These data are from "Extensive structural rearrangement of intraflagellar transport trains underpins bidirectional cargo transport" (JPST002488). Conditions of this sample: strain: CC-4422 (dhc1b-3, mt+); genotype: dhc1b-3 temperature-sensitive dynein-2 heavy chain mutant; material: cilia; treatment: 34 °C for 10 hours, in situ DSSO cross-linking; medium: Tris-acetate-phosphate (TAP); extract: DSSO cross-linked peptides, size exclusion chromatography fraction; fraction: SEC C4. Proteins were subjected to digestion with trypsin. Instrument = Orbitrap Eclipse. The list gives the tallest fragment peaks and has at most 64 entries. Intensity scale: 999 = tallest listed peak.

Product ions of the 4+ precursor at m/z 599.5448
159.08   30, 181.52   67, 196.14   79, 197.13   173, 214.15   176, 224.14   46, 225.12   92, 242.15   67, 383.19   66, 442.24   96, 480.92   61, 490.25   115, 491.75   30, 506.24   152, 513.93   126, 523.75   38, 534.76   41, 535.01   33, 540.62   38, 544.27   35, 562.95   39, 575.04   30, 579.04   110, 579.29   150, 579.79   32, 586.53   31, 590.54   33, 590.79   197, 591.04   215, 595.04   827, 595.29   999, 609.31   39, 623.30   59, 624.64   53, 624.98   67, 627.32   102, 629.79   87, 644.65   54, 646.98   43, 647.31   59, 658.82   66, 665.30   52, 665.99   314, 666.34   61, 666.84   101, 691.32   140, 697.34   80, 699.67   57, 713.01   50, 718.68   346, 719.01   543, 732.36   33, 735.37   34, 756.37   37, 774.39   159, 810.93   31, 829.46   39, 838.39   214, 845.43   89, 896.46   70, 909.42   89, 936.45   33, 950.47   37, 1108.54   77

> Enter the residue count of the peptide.
Peptide length = 22 residues.

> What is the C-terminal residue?
Arginine, symbol R.

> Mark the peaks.
159.08	int GT
214.15	a2
224.14	b2-H2O
225.12	b2-NH3
242.15	b2
383.19	b4-NH3
442.24	y4-CH4SO
491.75	y9-CH4SO^2
506.24	y4
523.75	y9^2
595.04	p-H2O^4
595.29	p-NH3^4
627.32	y6-CH4SO
629.79	y11^2
646.98	y17^3
647.31	y17^3 isotope
665.30	y12^2
665.99	y18^3
666.34	b13-H2O^2
691.32	y6
699.67	y19^3
718.68	y20^3
719.01	y20^3 isotope
756.37	y21^3
774.39	y7-CH4SO
838.39	y7
845.43	y8-CH4SO
909.42	y8
936.45	b9-NH3

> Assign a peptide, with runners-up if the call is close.
QLGTGDRPQLAPDHAFGQPSM[Oxidation]R
Certainty: 0.99

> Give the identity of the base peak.
Ion: p-NH3^4. m/z: 595.29. Corresponds to the whole peptide after loss of ammonia.

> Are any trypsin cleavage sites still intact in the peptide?
No, none.

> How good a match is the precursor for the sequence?
Compared with the calculated m/z (599.5447), the error amounts to +0.1 ppm.

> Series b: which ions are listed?
b2.